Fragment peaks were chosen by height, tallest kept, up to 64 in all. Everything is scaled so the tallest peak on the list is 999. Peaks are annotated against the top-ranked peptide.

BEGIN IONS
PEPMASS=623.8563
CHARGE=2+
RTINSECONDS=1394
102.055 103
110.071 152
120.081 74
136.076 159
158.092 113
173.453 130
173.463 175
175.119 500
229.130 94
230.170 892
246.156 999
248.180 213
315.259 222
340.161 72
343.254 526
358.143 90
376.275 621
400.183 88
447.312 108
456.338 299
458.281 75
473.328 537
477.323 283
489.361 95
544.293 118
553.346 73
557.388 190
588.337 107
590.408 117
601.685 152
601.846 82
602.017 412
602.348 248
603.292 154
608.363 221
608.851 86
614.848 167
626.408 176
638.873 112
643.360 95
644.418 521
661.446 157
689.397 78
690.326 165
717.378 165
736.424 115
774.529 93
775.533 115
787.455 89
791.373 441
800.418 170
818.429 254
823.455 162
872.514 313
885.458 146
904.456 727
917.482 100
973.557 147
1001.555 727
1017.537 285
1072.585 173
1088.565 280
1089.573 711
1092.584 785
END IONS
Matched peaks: 175.12 -> y1, 246.16 -> y2, 603.29 -> y5, 690.33 -> y6, 791.37 -> y7, 904.46 -> y8, 343.25 -> b1, 456.34 -> b2, 557.39 -> b3, 644.42 -> b4, 872.51 -> b6, 1001.56 -> b7, 1072.59 -> b8, 158.09 -> y1-NH3, 229.13 -> y2-NH3, 626.41 -> b4-H2O, 315.26 -> a1, 973.56 -> a7, 614.85 -> precursor-H2O++, 358.14 -> int. PME, 102.06 -> immonium E, 230.17 -> tag ion
Call: [TMT6plex]-LLTSPMEAR (confidence 0.99)
Molecular formula: C51[13C]4H96N13[15N]O16S; Theoretical neutral mass: 1245.6954 Da; Mass error: +2.1 ppm; Explained intensity: 48%; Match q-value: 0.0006; Protein: Dynein regulatory complex protein 10 (IQCD, Q96DY2); Residues: 198-206; Organism: Homo sapiens
Further peaks fit a co-eluting peptide: [TMT6plex]-VC[Carbamidomethyl]VETVESGAMTK[TMT6plex] (3+), giving 376.28 -> y1, 477.32 -> y2, 588.34 -> b3, 608.36 -> y3, 717.38 -> b4, 736.42 -> y5, 818.43 -> b5, 823.46 -> y6

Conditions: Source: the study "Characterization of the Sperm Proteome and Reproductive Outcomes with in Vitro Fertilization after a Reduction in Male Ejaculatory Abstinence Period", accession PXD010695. The origin of the sample is Homo sapiens. Sample conditions: material: sperm from semen; clinical group: normal. Protein digestion was performed with trypsin. Data were collected with HCD fragmentation on Orbitrap Fusion.